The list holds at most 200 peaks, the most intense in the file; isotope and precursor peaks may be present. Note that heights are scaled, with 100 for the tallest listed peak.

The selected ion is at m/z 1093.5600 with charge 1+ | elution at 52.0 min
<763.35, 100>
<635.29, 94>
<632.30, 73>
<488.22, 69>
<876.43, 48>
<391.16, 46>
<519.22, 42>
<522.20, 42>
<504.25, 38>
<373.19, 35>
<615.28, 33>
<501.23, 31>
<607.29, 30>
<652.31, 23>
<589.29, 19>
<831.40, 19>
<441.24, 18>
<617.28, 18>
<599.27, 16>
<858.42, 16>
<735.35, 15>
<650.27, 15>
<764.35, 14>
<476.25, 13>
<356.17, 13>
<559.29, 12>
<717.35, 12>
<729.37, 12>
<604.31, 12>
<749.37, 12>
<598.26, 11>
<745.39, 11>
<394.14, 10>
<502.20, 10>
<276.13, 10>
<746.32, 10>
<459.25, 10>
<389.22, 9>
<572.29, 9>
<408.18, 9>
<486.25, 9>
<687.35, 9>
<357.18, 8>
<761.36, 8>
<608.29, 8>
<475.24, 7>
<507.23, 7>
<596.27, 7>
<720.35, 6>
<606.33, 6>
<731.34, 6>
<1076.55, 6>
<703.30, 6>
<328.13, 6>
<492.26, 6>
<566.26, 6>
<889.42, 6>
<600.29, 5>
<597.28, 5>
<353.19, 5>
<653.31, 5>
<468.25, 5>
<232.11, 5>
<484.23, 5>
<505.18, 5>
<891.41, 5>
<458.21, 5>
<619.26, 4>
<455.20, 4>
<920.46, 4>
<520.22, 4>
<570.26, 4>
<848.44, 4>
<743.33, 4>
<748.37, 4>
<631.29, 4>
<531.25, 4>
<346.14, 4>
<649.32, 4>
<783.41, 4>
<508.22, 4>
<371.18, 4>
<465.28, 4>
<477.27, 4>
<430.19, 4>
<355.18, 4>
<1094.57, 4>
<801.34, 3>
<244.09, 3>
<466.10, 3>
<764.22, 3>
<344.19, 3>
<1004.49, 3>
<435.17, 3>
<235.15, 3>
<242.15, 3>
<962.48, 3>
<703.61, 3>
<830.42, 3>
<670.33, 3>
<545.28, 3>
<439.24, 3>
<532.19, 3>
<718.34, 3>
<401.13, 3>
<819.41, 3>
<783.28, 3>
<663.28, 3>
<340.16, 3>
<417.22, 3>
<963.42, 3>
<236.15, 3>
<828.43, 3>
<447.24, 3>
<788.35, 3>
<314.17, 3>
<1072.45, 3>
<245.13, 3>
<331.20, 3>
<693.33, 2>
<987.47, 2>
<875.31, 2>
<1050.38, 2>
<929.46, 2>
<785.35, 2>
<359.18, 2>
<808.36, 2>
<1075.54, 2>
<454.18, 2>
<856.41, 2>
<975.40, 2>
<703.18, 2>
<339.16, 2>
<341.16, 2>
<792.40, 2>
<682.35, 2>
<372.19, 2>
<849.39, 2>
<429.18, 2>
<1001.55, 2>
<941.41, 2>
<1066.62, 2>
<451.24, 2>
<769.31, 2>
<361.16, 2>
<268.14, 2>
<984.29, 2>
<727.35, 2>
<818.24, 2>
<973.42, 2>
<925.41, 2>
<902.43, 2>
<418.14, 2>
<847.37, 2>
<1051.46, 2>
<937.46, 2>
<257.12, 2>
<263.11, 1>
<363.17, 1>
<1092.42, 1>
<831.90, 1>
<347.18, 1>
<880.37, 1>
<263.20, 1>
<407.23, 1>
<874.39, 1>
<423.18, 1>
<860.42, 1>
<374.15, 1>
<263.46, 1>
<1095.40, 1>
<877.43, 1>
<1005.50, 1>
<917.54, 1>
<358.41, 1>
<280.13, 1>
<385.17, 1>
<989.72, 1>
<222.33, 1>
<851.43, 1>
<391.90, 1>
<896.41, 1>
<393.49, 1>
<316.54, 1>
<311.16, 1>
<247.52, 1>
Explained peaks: 331.20 y3 +IQA | 459.25 y4 +Q | 606.33 y5 +F | 962.48 y8 +LQD | 245.13 b2 +ML | 373.19 b3 +Q | 488.22 b4 +D | 635.29 b5 +F | 763.35 b6 +Q | 876.43 b7 +I | 1004.49 b8 +Q | 441.24 y4-H2O | 589.29 y5-NH3 | 831.40 y7-H2O | 617.28 b5-H2O | 746.32 b6-NH3 | 858.42 b7-H2O | 987.47 b8-NH3 | 607.29 a5 | 735.35 a6 | 848.44 a7 | 1075.54 prec-H2O | 357.18 LQD internal | 389.22 FQI internal | 391.16 QDF internal | 504.25 LQDF internal | 519.22 QDFQ internal | 520.22 QDFQ internal M+1 | 608.29 a5 M+1 | 764.35 b6 M+1 | 877.43 b7 M+1 | 1005.50 b8 M+1
Peptide call: MLQDFQIQA (90%)
Modified residues: none
Error: +23.2 ppm
Cleavages seen: 8 of 8
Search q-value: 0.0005
Protein: V-type proton ATPase subunit S1 (ATP6AP1, Q15904)
Protein positions: 396-404
Species: Homo sapiens

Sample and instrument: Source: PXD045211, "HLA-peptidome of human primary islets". The sample was prepared from Homo sapiens. The sample: material: pancreatic islets; clinical group: non-diabetic donor; treatment: none (untreated); extract: HLA class I-bound peptides (W6/32 immunoprecipitation). The experiment did not involve protease digestion of the sample. Data acquired on timsTOF SCP.